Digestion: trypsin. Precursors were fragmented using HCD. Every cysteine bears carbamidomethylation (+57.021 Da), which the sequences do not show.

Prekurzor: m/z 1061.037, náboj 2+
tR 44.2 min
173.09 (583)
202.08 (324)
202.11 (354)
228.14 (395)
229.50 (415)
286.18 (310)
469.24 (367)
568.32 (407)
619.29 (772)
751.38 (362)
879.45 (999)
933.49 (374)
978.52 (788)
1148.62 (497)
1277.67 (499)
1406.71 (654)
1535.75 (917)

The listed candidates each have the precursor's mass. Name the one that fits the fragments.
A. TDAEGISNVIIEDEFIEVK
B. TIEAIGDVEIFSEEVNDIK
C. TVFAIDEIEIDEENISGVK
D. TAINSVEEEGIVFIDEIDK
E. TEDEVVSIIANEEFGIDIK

Best fit: D
Matched b and y ions by option: 1 for A, 0 for B, 0 for C, 9 for D and 0 for E.

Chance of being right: 99%
Labelled peaks:
b2: 173.09
int(NS): 202.08
int(IN): 228.14
b3: 286.18
b5-H2O: 469.24
b6-H2O: 568.32
y5: 619.29
y7: 879.45
y8: 978.52
y10: 1148.62
y11: 1277.67
y12: 1406.71
y13: 1535.75